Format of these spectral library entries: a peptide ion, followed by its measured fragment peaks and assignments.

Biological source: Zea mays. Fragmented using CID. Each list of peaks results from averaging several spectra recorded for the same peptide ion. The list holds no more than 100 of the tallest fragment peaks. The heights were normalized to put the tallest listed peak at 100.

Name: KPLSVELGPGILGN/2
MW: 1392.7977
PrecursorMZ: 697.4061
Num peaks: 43
303.161 30 y3+
339.233 6 b3+
410.269 6
416.242 4 y4+
426.263 6 b4+
480.771 7 b10-H2O++
489.777 22 b10++
523.815 6
525.331 18 b5+
526.278 6 PLSVE internal
532.321 45
537.312 8 b11-H2O++
546.318 35 b11++
553.289 6 y6-NH3+
570.316 26 y6+
574.830 6
588.863 10
593.855 6 b12-H2O++
602.859 15 b12++
617.374 5
627.336 32 y7+
631.371 8 b13++
639.362 9 PLSVEL internal
654.373 26 b6+
688.391 12 precursor-H2O++
688.889 13 precursor-NH3++
739.459 7 a7+
740.423 12 y8+
749.445 6 b7-H2O+
767.455 55 b7+
806.463 7 b8-H2O+
824.476 57 b8+
869.462 6 y9+
921.529 6 b9+
960.538 5 b10-H2O+
963.543 5
978.548 80 b10+
1063.635 15 a11+
1073.620 4 b11-H2O+
1074.622 5 b11-H2O+ isotope
1091.632 100 b11+
1204.714 25 b12+
1261.735 7 b13+
Probability: 99%

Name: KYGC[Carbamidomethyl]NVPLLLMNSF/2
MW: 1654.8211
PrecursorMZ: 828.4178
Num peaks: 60
253.115 13 y2+
284.128 5
304.127 11
333.120 9 MNS internal
349.148 18 y3-H2O+
350.127 9 y3-NH3+
367.154 21 y3+
392.195 7
403.159 15
446.197 14 LMNS internal
466.734 15 b8++
480.191 8 y4-H2O+
488.245 15
498.195 17 y4+
509.275 10
523.271 19 b9++
566.316 7
568.344 11 PLLLM internal
571.302 11 b10-NH3++
579.813 26 b10++
594.236 30
611.275 16 y5+
612.286 23
623.257 8 b5+
635.343 28
645.336 15 b11++
653.317 7
658.380 25
682.383 25 PLLLMN internal
694.331 19 a6+
705.292 7 b6-NH3+
707.328 9 y6-NH3+
722.319 100 b6+
724.336 22
737.366 12 b13-NH3++
745.870 40 b13++
801.497 5
819.391 13 b7+
819.906 13 precursor-NH3++
820.398 24 y7-NH3+
830.422 27
830.488 10
899.518 14
904.480 5
905.463 14
917.470 17 y8-NH3+
931.489 6
931.992 10
932.457 34 b8+
934.500 38 y8+
935.490 20 y8+ isotope
986.541 11
1045.536 64 b9+
1051.043 42
1114.494 11
1141.610 30 b10-NH3+
1158.625 56 b10+
1213.552 12
1269.688 11
1289.669 32 b11+
Probability: 99%